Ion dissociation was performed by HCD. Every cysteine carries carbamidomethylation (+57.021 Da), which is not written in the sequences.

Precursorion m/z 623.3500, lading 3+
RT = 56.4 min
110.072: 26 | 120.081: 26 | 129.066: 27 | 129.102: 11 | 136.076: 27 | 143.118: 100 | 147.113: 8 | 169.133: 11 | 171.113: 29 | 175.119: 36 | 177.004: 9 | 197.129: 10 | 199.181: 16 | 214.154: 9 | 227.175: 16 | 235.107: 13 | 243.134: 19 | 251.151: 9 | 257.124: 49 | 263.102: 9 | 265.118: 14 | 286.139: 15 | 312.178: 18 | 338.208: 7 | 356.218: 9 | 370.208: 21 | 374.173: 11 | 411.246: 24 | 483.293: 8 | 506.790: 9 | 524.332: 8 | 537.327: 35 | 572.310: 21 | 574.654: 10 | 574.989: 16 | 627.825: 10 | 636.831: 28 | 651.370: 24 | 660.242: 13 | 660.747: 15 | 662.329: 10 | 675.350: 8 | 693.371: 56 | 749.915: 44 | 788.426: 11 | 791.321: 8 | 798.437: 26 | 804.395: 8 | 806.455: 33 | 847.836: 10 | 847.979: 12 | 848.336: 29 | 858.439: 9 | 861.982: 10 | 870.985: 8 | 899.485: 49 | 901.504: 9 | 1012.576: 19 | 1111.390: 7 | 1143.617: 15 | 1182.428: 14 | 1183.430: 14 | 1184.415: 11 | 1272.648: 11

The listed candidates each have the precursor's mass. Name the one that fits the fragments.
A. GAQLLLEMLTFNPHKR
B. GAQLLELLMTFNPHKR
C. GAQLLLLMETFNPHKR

Choose A, GAQLLLEMLTFNPHKR.

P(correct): 0.90
Assigned peaks:
110.072 immonium H
120.081 immonium F
129.066 b2
175.119 y1
199.181 internal LL-CO
227.175 internal LL
243.134 internal LE
257.124 b3
338.208 internal LLE-H2O
356.218 internal LLE
370.208 b4
374.173 internal LEM
483.293 b5
506.790 y8^2+
537.327 y4
572.310 y9^2+
627.825 y10-H2O^2+
636.831 y10^2+
651.370 y5
693.371 y11^2+
749.915 y12^2+
798.437 y6
806.455 y13^2+
861.982 y14-NH3^2+
899.485 y7
1012.576 y8
1143.617 y9
1272.648 y10